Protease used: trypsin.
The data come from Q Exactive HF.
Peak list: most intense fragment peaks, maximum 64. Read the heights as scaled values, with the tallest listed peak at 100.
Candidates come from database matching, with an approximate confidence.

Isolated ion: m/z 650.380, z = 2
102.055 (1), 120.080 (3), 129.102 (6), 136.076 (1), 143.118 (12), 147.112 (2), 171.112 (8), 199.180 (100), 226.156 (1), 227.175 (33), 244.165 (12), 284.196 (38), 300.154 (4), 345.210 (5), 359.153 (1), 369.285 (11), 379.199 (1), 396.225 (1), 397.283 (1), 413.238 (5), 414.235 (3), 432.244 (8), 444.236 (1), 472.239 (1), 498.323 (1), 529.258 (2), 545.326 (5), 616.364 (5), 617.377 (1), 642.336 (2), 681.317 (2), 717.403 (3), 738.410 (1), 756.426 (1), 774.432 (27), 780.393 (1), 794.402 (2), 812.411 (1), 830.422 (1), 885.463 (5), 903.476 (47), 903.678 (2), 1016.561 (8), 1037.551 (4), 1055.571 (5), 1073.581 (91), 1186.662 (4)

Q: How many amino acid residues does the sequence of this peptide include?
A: The peptide is 13 residues long.

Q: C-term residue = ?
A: Lysine [K].

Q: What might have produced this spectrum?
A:
* IIGIEGTAISTPK: 0.99

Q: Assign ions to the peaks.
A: 102.055 -> imm(E), 129.102 -> y1-H2O, 143.118 -> internal-IG-CO, 147.112 -> y1, 171.112 -> internal-IG, 199.180 -> a2, 226.156 -> y2-H2O, 227.175 -> b2, 244.165 -> y2, 284.196 -> b3, 300.154 -> internal-GIE, 345.210 -> y3, 359.153 -> internal-EGTA, 369.285 -> a4, 397.283 -> b4, 413.238 -> internal-IGIE, 414.235 -> y4-H2O, 432.244 -> y4, 545.326 -> y5, 616.364 -> y6, 717.403 -> y7, 756.426 -> y8-H2O, 774.432 -> y8, 885.463 -> y9-H2O, 903.476 -> y9, 1016.561 -> y10, 1055.571 -> y11-H2O, 1073.581 -> y11, 1186.662 -> y12

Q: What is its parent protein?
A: Apolipophorins (100120378, A0A7M7G5E8), residues 1153 to 1165.

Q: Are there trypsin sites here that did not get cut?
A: None.